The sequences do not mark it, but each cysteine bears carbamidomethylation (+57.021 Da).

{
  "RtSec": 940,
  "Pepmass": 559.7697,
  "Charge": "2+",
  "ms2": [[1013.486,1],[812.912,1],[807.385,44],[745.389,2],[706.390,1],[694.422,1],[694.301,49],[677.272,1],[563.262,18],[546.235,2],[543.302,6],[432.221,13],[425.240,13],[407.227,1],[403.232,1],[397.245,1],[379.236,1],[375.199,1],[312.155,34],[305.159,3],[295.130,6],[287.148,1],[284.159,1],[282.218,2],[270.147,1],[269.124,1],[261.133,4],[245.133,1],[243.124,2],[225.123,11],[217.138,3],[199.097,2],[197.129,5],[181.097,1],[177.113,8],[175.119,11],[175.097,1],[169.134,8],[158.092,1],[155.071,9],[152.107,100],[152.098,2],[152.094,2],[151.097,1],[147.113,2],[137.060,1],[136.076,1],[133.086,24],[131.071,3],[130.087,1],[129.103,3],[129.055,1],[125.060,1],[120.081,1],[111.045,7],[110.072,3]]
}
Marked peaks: 694.301 -> y6 | 807.385 -> y7 | 312.155 -> b2 | 563.262 -> y5 | 425.240 -> b3 | 432.221 -> y4 | 175.119 -> y1 | 295.130 -> b2-NH3 | 217.138 -> int. IM-CO | 546.235 -> y5-NH3 | 245.133 -> int. IM | 375.199 -> y3 | 407.227 -> b3-H2O | 677.272 -> y6-NH3 | 158.092 -> y1-NH3 | 397.245 -> a3 | 284.159 -> a2
Top hit: DK(+68.03)IMMGAER [near certain]
Monoisotopic mass: 1117.5260 Da
Backbone bonds with an ion: 6 of 8
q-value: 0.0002
Organism: Escherichia coli
Order taken from the database: D1-K2, A7-E8

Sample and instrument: Sample: Escherichia coli. Experimental condition: material: whole-cell protein; genotype: wild type; extract: crotonyl-lysine peptide enrichment. The protein sample was treated with trypsin for digestion. Run on Q Exactive, fragmented with HCD.